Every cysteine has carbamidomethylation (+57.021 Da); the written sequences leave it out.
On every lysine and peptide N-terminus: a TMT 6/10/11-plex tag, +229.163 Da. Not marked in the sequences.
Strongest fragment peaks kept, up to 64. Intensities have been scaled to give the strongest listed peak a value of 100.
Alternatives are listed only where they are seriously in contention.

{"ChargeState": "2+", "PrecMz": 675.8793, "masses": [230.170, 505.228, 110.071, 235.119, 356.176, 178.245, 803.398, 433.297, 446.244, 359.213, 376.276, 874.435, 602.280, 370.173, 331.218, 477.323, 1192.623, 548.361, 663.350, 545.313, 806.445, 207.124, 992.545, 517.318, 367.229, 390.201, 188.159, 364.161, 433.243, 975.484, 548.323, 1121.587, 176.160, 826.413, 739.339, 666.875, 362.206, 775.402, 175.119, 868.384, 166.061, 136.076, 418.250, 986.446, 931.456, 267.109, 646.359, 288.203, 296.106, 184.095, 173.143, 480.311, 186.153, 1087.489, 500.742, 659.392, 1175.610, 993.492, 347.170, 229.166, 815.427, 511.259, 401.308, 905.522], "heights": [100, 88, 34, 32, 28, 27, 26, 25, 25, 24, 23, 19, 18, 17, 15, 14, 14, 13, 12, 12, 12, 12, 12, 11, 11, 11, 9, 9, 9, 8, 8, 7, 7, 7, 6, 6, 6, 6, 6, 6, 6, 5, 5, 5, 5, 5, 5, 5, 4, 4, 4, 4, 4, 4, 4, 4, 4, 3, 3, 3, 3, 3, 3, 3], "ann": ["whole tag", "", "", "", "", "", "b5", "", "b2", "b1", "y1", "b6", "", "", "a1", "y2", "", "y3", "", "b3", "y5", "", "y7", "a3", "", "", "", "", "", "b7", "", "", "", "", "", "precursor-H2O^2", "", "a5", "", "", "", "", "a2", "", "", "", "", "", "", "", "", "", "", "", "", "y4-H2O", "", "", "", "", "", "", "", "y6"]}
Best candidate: ESVEEATK
Confidence in the match: 0.99
Precursor error: -0.3 ppm | Share of listed intensity explained: 41% | Backbone bonds with an ion: 6 of 7 | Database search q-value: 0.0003 | Species: Homo sapiens | Stretches of unproven order: none

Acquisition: The biological material was derived from Homo sapiens. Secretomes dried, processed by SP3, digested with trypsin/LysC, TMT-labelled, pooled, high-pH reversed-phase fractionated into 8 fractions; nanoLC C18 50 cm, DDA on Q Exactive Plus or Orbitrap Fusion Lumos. Experimental condition: material: secretome (cell culture supernatant). The protease here was trypsin.